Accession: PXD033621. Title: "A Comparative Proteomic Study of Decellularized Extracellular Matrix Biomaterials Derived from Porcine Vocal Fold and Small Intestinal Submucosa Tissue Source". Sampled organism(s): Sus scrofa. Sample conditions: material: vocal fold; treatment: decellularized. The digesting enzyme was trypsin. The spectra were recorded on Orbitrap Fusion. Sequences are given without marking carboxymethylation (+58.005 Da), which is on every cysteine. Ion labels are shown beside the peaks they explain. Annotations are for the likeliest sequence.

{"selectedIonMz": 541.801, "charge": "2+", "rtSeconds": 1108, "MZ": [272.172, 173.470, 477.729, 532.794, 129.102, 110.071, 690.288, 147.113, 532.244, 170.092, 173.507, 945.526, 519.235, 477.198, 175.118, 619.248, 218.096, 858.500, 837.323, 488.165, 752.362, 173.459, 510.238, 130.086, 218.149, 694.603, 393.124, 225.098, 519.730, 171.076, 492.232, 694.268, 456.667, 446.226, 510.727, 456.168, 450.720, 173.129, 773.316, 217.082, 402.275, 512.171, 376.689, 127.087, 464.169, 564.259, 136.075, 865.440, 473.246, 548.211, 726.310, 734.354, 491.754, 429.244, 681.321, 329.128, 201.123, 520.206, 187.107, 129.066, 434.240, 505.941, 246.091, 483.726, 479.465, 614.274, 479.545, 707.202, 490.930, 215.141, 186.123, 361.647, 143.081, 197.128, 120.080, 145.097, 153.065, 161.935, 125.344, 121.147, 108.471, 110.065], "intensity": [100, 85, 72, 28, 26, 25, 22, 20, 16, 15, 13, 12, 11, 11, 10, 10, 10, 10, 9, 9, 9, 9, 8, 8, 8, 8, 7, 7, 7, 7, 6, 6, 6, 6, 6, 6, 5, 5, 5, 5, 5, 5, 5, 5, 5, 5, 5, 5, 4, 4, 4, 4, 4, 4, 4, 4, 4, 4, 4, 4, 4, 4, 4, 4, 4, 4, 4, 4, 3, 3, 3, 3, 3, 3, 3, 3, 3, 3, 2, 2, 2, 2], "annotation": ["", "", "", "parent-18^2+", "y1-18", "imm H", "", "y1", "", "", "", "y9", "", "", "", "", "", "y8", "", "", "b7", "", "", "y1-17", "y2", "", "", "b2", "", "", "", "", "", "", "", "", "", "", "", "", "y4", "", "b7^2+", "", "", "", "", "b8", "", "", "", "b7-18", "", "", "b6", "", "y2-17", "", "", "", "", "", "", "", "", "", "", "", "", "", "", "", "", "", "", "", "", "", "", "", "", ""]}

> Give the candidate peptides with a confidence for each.
HSQSLQALAK (99%)